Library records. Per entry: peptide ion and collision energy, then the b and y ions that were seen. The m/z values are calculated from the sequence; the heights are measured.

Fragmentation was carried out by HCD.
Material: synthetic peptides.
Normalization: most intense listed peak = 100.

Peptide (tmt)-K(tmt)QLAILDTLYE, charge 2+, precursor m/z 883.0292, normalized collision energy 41
```
> 148.060 : 4 "y1"
> 311.124 : 13 "y2"
> 506.850 : 62 "b5(2+)"
> 563.392 : 21 "b6(2+)"
> 587.428 : 10 "b1"
> 620.905 : 100 "b7(2+)"
> 671.429 : 11 "b8(2+)"
> 715.487 : 10 "b2"
> 828.571 : 9 "b3"
> 899.608 : 14 "b4"
> 1012.692 : 7 "b5"
> 1125.776 : 2 "b6"
> 1240.803 : 7 "b7"
```

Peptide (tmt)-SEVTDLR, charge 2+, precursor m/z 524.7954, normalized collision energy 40
```
> 175.119 : 57 "y1"
> 288.203 : 100 "y2"
> 317.202 : 6 "b1"
> 504.278 : 4 "y4"
> 545.313 : 16 "b3"
> 732.389 : 4 "y6"
> 761.388 : 41 "b5"
> 874.472 : 5 "b6"
```

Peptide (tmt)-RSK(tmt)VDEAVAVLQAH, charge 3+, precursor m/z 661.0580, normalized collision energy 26
```
> 156.077 : 100 "y1"
> 227.114 : 35 "y2"
> 355.172 : 7 "y3"
> 386.271 : 2 "b1"
> 465.318 : 2 "b4(2+)"
> 468.257 : 4 "y4"
> 522.832 : 49 "b5(2+)"
> 587.353 : 5 "b6(2+)"
> 622.872 : 4 "b7(2+)"
> 638.362 : 4 "y6"
> 672.406 : 9 "b8(2+)"
> 707.925 : 26 "b9(2+)"
> 757.459 : 42 "b10(2+)"
> 814.001 : 40 "b11(2+)"
> 878.030 : 57 "b12(2+)"
> 913.549 : 78 "b13(2+)"
> 937.510 : 8 "y9"
```

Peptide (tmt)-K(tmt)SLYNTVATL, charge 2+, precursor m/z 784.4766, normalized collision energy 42
```
> 132.102 : 4 "y1"
> 233.150 : 11 "y2"
> 532.829 : 100 "b5(2+)"
> 583.353 : 54 "b6(2+)"
> 587.428 : 8 "b1"
> 632.887 : 8 "b7(2+)"
> 668.405 : 3 "b8(2+)"
> 674.460 : 6 "b2"
> 787.544 : 5 "b3"
> 950.608 : 4 "b4"
> 1064.651 : 8 "b5"
> 1165.698 : 3 "b6"
```

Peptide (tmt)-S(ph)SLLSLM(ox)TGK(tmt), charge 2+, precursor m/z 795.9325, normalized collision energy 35
```
> 376.276 : 63 "y1"
> 397.169 : 66 "b1"
> 433.297 : 100 "y2"
> 484.201 : 13 "b2"
> 534.345 : 80 "y3"
> 597.285 : 41 "b3"
> 681.380 : 33 "y4"
> 710.369 : 57 "b4"
> 797.401 : 7 "b5"
> 881.496 : 35 "y6"
> 910.485 : 4 "b6"
> 994.580 : 17 "y7"
> 1107.665 : 4 "y8"
> 1194.697 : 11 "y9"
```

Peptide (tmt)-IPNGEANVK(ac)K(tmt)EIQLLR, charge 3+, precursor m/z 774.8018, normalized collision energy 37
```
> 175.119 : 35 "y1"
> 288.203 : 5 "y2"
> 343.254 : 100 "b1"
> 401.287 : 6 "y3"
> 529.346 : 7 "y4"
> 554.350 : 3 "b3"
> 564.869 : 3 "y7(2+)"
> 611.371 : 5 "b4"
> 642.430 : 12 "y5"
> 649.922 : 7 "y8(2+)"
> 699.456 : 5 "y9(2+)"
> 740.414 : 11 "b5"
> 756.477 : 6 "y10(2+)"
> 771.472 : 8 "y6"
> 776.467 : 4 "b10(2+)"
> 791.996 : 11 "y11(2+)"
> 811.451 : 5 "b6"
> 840.988 : 8 "b11(2+)"
> 856.517 : 3 "y12(2+)"
> 885.028 : 8 "y13(2+)"
> 897.530 : 4 "b12(2+)"
> 925.494 : 8 "b7"
> 942.049 : 8 "y14(2+)"
> 961.559 : 6 "b13(2+)"
> 990.576 : 90 "y15(2+)"
> 1018.101 : 2 "b14(2+)"
> 1024.562 : 4 "b8"
> 1074.643 : 4 "b15(2+)"
> 1128.730 : 6 "y7"
> 1298.836 : 6 "y8"
> 1397.904 : 2 "y9"
> 1511.947 : 2 "y10"
```

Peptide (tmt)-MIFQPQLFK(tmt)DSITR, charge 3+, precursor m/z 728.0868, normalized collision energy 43
```
> 175.119 : 50 "y1"
> 276.167 : 9 "y2"
> 361.211 : 100 "b1"
> 389.251 : 4 "y3"
> 474.295 : 95 "b2"
> 474.787 : 2 "y6(2+)"
> 476.283 : 97 "y4"
> 548.322 : 3 "y7(2+)"
> 591.310 : 11 "y5"
> 604.864 : 3 "y8(2+)"
> 621.363 : 61 "b3"
> 668.893 : 2 "y9(2+)"
> 717.419 : 22 "y10(2+)"
> 749.422 : 48 "b4"
> 781.449 : 1 "y11(2+)"
> 846.474 : 2 "b5"
> 853.989 : 5 "b10(2+)"
> 854.983 : 5 "y12(2+)"
> 911.525 : 2 "y13(2+)"
> 948.568 : 4 "y6"
> 974.533 : 5 "b6"
> 1004.571 : 2 "b13(2+)"
> 1087.617 : 2 "b7"
> 1095.636 : 6 "y7"
> 1208.720 : 5 "y8"
> 1234.686 : 2 "b8"
> 1336.779 : 1 "y9"
> 1433.831 : 11 "y10"
```

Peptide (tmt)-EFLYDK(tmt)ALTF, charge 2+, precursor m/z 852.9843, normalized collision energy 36
```
> 267.134 : 4 "y2"
> 359.213 : 72 "b1"
> 506.281 : 60 "b2"
> 619.365 : 52 "b3"
> 627.860 : 56 "b6(2+)"
> 663.379 : 88 "b7(2+)"
> 719.921 : 64 "b8(2+)"
> 770.445 : 28 "b9(2+)"
> 782.429 : 24 "b4"
> 808.513 : 60 "y5"
> 897.456 : 100 "b5"
> 923.540 : 20 "y6"
> 1086.603 : 20 "y7"
> 1199.687 : 12 "y8"
> 1254.714 : 4 "b6"
> 1346.756 : 16 "y9"
```

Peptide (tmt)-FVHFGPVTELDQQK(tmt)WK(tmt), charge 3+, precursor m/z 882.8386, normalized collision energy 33
```
> 307.187 : 8 "b3(2+)"
> 376.276 : 66 "y1"
> 377.239 : 100 "b1"
> 380.721 : 2 "b4(2+)"
> 409.232 : 13 "b5(2+)"
> 457.758 : 4 "b6(2+)"
> 460.310 : 7 "y3(2+)"
> 476.307 : 89 "b2"
> 507.292 : 7 "b7(2+)"
> 524.339 : 5 "y4(2+)"
> 562.355 : 34 "y2"
> 588.369 : 35 "y5(2+)"
> 613.366 : 77 "b3"
> 622.337 : 5 "b9(2+)"
> 645.882 : 7 "y6(2+)"
> 702.424 : 11 "y7(2+)"
> 736.393 : 4 "b11(2+)"
> 760.434 : 29 "b4"
> 766.945 : 3 "y8(2+)"
> 817.456 : 27 "b5"
> 914.509 : 2 "b6"
> 915.530 : 11 "y11(2+)"
> 919.613 : 18 "y3"
> 944.041 : 23 "y12(2+)"
> 1013.577 : 6 "b7"
> 1017.575 : 23 "y13(2+)"
> 1043.080 : 4 "b14(2+)"
> 1047.672 : 9 "y4"
> 1086.104 : 12 "y14(2+)"
> 1135.639 : 6 "y15(2+)"
> 1136.120 : 4 "b15(2+)"
> 1175.730 : 17 "y5"
> 1243.667 : 5 "b9"
> 1290.757 : 13 "y6"
> 1403.841 : 8 "y7"
> 1471.778 : 15 "b11"
> 1532.884 : 5 "y8"
> 1633.931 : 6 "y9"
> 1733.000 : 4 "y10"
> 1830.053 : 4 "y11"
> 1887.074 : 6 "y12"
```

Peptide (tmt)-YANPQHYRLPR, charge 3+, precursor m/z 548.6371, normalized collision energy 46
```
> 175.119 : 59 "y1"
> 193.132 : 1 "y3(2+)"
> 271.182 : 2 "y4(2+)"
> 272.172 : 27 "y2"
> 352.714 : 2 "y5(2+)"
> 385.256 : 14 "y3"
> 393.234 : 45 "b1"
> 421.243 : 3 "y6(2+)"
> 464.271 : 53 "b2"
> 470.746 : 2 "b6(2+)"
> 485.272 : 2 "y7(2+)"
> 533.799 : 10 "y8(2+)"
> 541.357 : 1 "y4"
> 578.314 : 100 "b3"
> 590.820 : 1 "y9(2+)"
> 626.339 : 6 "y10(2+)"
> 675.366 : 5 "b4"
> 704.420 : 3 "y5"
> 735.396 : 4 "b10(2+)"
> 803.425 : 14 "b5"
> 841.479 : 4 "y6"
> 940.484 : 2 "b6"
> 1066.590 : 3 "y8"
> 1103.547 : 2 "b7"
```